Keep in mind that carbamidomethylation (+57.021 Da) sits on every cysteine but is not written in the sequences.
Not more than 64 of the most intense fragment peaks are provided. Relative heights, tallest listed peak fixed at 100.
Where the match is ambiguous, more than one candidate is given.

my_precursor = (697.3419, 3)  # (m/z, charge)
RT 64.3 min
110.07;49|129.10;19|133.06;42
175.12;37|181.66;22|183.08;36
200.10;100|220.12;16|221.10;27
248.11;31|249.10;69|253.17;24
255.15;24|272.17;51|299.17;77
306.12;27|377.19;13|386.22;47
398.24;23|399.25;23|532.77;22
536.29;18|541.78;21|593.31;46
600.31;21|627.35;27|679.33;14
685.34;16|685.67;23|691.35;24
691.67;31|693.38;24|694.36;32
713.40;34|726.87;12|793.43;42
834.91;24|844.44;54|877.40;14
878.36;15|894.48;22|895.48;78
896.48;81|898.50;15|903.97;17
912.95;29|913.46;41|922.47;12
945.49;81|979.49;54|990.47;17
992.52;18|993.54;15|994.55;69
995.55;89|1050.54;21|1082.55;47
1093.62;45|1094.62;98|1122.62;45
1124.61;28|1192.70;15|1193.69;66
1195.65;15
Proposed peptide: QHGVTDEQLHTMLVDNPR
How sure: 0.99
Other candidates: none in contention
Modifications: none
Molecular formula: C87H140N28O30S
Bond coverage: 11 of 17
Source protein: Phosphotriesterase homology protein (php, P9WHN9)
Residues: 299-316
Neutral mass: 2089.004 Da
Residues the ladder does not order: Q1-H2, G3-V4, T5-D6, E7-L9, V14-D15
Fragment matches: 175.12 [y1], 272.17 [y2], 386.22 [y3], 600.31 [y5], 713.40 [y6], 844.44 [y7], 945.49 [y8], 1082.55 [y9], 541.78 [y9^2+], 726.87 [y12^2+], 834.91 [y14^2+], 912.95 [y16^2+], 255.15 [y2-17], 532.77 [y9-18^2+], 248.11 [b2-18], 249.10 [b2-17], 306.12 [b3-17], 877.40 [b8-18], 878.36 [b8-17], 990.47 [b9-18], 691.35 [parent-18^3+], 691.67 [parent-17^3+], 110.07 [immonium H], 913.46 [y16^2+ isotope]
Looks chimeric with: AQVVVTTVGPYTR, 2+, precursor 695.89. Ions: 200.10 [b2], 299.17 [b3], 398.24 [b4], 536.29 [y4], 593.31 [y5], 793.43 [y7], 894.48 [y8], 993.54 [y9]

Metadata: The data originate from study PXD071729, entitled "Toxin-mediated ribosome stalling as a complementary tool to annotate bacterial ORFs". The material is from Mycobacterium tuberculosis H37Rv. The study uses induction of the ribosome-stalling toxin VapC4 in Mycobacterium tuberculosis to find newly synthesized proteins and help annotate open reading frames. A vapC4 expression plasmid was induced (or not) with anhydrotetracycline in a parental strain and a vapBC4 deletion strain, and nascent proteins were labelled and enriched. Digestion of the proteins employed trypsin. Measured on Orbitrap Eclipse.